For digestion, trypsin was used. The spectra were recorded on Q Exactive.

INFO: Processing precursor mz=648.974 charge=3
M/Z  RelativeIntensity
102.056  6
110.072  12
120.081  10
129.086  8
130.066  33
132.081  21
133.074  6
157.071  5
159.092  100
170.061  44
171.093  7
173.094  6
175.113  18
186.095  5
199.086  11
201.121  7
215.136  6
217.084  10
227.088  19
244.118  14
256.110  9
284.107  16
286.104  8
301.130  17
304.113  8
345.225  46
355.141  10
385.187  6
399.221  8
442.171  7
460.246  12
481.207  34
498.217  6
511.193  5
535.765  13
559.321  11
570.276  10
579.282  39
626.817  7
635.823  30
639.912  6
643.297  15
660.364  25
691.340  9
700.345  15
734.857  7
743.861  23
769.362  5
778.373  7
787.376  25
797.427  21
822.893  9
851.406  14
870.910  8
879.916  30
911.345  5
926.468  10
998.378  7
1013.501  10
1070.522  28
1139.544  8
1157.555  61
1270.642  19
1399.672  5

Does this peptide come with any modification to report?
No reportable modification.

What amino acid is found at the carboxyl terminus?
Arginine [R].

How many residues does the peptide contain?
19 residues long.

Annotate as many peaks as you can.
[(345.225, "y(3) +GIR"), (460.246, "y(4) +D"), (559.321, "y(5) +V"), (660.364, "y(6) +T"), (797.427, "y(7) +H"), (399.221, "y(7)^2+"), (926.468, "y(8) +E"), (1013.501, "y(9) +S"), (1070.522, "y(10) +G"), (535.765, "y(10)^2+"), (1157.555, "y(11) +S"), (579.282, "y(11)^2+"), (1270.642, "y(12) +I"), (635.823, "y(12)^2+"), (1399.672, "y(13) +E"), (700.345, "y(13)^2+"), (743.861, "y(14)^2+ +S"), (787.376, "y(15)^2+ +S"), (822.893, "y(16)^2+ +A"), (851.406, "y(17)^2+ +G"), (879.916, "y(18)^2+ +G"), (301.130, "b(3) +WGG"), (1139.544, "y(11)-H2O"), (570.276, "y(11)-H2O^2+"), (626.817, "y(12)-H2O^2+"), (691.340, "y(13)-H2O^2+"), (734.857, "y(14)-H2O^2+"), (778.373, "y(15)-H2O^2+"), (870.910, "y(18)-H2O^2+"), (643.297, "prec-NH3^3+"), (217.084, "internal SE"), (286.104, "internal SSE-H2O"), (304.113, "internal SSE"), (102.056, "immonium E"), (110.072, "immonium H"), (159.092, "immonium W")]

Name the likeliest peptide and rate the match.
WGGASSEISGSEHTVDGIR
Confidence in the match: 99%

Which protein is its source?
Carbonic anhydrase 6 (CA6, P23280), residues 114 to 132.

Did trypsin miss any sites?
Missed sites: 0.